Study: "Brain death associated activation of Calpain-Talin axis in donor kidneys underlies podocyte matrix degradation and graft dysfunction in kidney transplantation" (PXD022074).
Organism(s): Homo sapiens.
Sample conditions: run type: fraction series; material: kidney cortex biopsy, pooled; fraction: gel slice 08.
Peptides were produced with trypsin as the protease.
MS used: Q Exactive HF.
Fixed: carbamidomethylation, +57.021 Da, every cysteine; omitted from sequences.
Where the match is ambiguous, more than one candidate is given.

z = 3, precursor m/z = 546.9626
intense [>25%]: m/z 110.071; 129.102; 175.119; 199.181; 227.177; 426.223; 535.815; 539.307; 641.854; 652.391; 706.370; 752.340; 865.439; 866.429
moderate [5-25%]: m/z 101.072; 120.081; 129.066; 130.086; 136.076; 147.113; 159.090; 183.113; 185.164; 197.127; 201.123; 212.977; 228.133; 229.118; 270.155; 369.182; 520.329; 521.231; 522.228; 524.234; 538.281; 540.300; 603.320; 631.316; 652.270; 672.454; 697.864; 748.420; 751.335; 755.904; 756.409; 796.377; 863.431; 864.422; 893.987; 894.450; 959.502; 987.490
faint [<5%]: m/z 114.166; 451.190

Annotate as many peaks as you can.
175.12 (y1 +R), 426.22 (y4 +GGH), 539.31 (y5 +L), 270.16 (y5++), 652.39 (y6 +I), 535.82 (y9++ +RYV), 641.85 (y11++ +PD), 706.37 (y12++ +E), 755.90 (y13++ +V), 129.07 (b2 +GA), 228.13 (b3 +V), 987.49 (b9), 697.86 (y12-NH3++), 101.07 (a2), 199.18 (internal-IL-CO), 201.12 (internal-VE-CO), 227.18 (internal-IL), 229.12 (internal-VE), 631.32 (internal-PDRYV), 110.07 (imm H), 136.08 (imm Y), 756.41 (y13++ M+1)

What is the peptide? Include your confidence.
1) GAVEPDRYVILGGHR | near certain, 99%

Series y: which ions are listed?
y1, y4, y5, y6, y9, y11, y12 and y13.

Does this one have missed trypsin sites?
1 left uncut: after R7.

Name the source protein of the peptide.
Putative N-acetylated-alpha-linked acidic dipeptidase (FOLH1B, Q9HBA9), residues 56 to 70 (shared; other genes: 1).